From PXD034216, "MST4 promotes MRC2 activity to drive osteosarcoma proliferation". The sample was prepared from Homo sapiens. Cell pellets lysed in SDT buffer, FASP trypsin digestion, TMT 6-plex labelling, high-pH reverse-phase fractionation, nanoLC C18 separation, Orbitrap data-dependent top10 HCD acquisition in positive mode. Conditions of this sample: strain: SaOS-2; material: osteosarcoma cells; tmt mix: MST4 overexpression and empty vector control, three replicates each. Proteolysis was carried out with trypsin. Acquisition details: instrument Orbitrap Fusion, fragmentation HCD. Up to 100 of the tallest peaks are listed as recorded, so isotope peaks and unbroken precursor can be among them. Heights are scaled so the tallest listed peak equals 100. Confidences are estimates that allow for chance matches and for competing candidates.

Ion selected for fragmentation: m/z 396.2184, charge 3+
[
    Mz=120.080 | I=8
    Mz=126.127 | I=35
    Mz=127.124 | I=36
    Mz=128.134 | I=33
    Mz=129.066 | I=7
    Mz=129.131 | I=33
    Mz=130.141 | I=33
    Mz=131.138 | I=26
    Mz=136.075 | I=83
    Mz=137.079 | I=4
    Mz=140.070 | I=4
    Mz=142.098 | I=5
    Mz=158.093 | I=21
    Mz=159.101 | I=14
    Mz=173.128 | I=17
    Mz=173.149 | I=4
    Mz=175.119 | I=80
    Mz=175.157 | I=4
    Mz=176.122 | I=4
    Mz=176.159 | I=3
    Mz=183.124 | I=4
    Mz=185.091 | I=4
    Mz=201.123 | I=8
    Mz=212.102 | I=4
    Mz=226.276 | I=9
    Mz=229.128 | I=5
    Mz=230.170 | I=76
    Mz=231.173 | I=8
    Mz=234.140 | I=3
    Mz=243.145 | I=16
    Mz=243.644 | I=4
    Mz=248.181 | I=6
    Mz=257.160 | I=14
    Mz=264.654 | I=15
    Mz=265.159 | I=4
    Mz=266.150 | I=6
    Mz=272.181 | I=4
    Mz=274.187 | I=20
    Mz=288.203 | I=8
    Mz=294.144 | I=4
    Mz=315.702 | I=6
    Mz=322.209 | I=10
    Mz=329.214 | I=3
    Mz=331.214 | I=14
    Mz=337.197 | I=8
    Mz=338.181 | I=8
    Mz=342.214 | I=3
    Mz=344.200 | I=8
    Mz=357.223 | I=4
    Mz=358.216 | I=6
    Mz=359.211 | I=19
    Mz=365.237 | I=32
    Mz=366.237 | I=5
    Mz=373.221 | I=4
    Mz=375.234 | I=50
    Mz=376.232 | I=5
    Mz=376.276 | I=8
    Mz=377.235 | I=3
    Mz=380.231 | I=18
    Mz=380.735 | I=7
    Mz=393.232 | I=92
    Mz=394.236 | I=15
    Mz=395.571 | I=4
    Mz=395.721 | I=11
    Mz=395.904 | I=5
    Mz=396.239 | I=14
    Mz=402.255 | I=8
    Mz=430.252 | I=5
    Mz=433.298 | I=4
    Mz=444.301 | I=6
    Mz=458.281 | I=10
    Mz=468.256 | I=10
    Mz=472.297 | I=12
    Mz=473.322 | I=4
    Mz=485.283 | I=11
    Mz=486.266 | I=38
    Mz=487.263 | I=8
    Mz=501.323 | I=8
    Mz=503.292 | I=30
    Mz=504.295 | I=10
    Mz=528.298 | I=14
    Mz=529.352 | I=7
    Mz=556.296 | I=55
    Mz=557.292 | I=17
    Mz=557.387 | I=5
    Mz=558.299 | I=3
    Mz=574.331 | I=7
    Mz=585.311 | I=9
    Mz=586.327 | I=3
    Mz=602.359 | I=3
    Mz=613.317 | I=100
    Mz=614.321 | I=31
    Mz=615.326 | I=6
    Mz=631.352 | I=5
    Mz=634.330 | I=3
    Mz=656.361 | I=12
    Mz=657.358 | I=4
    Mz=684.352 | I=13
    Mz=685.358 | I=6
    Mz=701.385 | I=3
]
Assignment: [TMT6plex]-YYGAQTVR (confidence 99%)
PTMs: a TMT 6/10/11-plex tag on the N-terminus
Elemental formula: C51[13C]4H84N13[15N]O15
Monoisotopic mass: 1185.6345 Da
Explained intensity: 73%
Backbone bonds with an ion: 7 of 7
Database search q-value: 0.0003
Observed mass: 1185.633 Da
Order taken from the database: none
Peak labels:
  126.127 reporter ion
  127.124 reporter ion
  128.134 reporter ion
  129.066 int(GA)
  129.131 reporter ion
  130.141 reporter ion
  131.138 reporter ion
  136.075 imm Y
  137.079 imm Y iso1
  158.093 y(1)-NH3
  173.128 int(TV-CO)
  175.119 y(1)
  176.122 y(1) iso1
  201.123 int(TV)
  230.170 whole tag
  231.173 whole tag iso1
  243.145 y(4)-H2O++
  243.644 y(4)-H2O++ iso1
  257.160 y(2)-NH3
  274.187 y(2)
  357.223 y(3)-H2O
  365.237 a(1)
  366.237 a(1) iso1
  375.234 y(3)
  393.232 b(1)
  394.236 b(1) iso1
  485.283 y(4)-H2O
  486.266 y(4)-NH3
  503.292 y(4)
  504.295 y(4) iso1
  528.298 a(2)
  556.296 b(2)
  574.331 y(5)
  613.317 b(3)
  614.321 b(3) iso1
  615.326 b(3) iso2
  631.352 y(6)
  656.361 a(4)
  684.352 b(4)
  685.358 b(4) iso1